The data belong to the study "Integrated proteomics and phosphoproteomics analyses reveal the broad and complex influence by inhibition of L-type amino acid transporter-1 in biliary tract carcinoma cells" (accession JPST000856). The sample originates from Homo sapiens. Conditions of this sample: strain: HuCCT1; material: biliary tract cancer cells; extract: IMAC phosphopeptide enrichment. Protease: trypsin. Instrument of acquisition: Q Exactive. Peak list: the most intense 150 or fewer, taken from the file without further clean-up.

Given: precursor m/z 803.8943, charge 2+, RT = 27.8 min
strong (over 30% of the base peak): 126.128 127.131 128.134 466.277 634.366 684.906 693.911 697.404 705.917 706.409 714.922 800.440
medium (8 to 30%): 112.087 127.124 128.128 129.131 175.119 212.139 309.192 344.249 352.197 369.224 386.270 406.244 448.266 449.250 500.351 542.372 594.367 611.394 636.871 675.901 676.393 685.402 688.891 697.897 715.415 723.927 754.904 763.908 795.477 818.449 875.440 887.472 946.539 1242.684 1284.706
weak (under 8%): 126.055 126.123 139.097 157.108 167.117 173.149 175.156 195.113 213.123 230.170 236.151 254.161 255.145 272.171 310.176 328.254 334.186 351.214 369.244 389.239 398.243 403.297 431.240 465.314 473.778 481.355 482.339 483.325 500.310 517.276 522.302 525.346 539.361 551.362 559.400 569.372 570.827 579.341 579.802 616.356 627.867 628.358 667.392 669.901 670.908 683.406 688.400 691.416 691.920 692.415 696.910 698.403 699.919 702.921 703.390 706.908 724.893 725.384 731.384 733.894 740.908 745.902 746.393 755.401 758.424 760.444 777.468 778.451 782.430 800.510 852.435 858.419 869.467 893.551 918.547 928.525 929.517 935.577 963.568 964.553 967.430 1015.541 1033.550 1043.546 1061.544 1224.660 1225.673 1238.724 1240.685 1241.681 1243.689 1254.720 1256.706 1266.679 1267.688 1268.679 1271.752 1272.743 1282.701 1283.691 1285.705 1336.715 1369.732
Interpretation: (tmt)-RRS(ph)PS(ph)PAPPPR - 99%
Modifications: a TMT 6/10/11-plex tag on the N-terminus, phosphorylation on S3 and phosphorylation on S5 | Theoretical neutral mass: 1605.7745 Da | Intensity explained: 33% | Backbone bonds with an ion: 7 of 10 | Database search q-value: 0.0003 | Source protein: Serine/arginine repetitive matrix protein 1 (SRRM1, Q8IYB3) | Location: 558-568 | Species: Homo sapiens | Observed mass: 1605.774 Da | Order taken from the database: S3-S5, P6-A7
Matched peaks:
175.12  y1
272.17  y2
369.22  y3
466.28  y4
634.37  y6
386.27  b1
542.37  b2
157.11  y1-H2O
254.16  y2-H2O
255.15  y2-NH3
351.21  y3-H2O
352.20  y3-NH3
448.27  y4-H2O
449.25  y4-NH3
703.39  y7-H3PO4
800.44  y8-H3PO4
967.43  y9-H3PO4
525.35  b2-NH3
611.39  b3-H3PO4
875.44  b5-H3PO4
754.90  parent-H3PO4++
112.09  imm R-NH3
230.17  intact tag
126.12  tag reporter
126.13  tag reporter
127.12  tag reporter
127.13  tag reporter
128.13  tag reporter
128.13  tag reporter
129.13  tag reporter
755.40  parent-H3PO4++ isotope